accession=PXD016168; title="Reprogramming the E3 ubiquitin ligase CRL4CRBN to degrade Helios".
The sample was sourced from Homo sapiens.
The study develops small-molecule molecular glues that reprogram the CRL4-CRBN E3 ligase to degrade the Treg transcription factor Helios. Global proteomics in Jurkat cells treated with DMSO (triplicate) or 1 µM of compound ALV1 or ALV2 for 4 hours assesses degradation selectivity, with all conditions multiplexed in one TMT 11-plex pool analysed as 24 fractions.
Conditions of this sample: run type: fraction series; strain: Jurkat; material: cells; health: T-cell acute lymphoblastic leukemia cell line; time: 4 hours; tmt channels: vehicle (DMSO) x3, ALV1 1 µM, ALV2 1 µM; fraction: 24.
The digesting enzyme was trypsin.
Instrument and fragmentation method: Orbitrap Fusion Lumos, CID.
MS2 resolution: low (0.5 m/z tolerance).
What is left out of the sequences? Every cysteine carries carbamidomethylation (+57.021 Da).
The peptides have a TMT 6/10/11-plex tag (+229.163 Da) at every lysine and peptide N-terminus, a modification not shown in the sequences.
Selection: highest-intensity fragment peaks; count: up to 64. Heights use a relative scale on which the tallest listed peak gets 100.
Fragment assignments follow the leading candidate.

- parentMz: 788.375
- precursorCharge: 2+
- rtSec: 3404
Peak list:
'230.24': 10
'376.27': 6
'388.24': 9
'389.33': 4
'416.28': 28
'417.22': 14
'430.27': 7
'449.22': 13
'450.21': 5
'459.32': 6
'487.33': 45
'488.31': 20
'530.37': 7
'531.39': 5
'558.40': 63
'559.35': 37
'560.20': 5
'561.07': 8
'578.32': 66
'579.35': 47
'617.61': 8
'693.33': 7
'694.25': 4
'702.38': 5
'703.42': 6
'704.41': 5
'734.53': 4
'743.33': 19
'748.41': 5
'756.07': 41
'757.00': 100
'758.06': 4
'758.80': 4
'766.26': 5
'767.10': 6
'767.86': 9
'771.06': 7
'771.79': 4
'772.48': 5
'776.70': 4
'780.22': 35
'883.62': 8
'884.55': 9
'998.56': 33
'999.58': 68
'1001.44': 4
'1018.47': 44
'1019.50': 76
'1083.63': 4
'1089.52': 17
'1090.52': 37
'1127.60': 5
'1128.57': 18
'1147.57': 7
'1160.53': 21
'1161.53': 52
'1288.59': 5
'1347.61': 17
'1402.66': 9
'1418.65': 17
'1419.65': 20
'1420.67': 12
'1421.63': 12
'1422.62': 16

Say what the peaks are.
578.32 (y4); 558.40 (b3); 487.33 (b2); 1018.47 (y8); 780.22 (precursor-NH3^2); 998.56 (b7); 416.28 (b1); 1160.53 (y10); 1089.52 (y9); 449.22 (y3); 388.24 (a1); 883.62 (b6); 530.37 (a3); 693.33 (y5); 459.32 (a2); 1127.60 (b8); 450.21 (y3 M+1); 1001.44 (y8-NH3)

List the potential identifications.
1) WAAPEVDECNR [confident]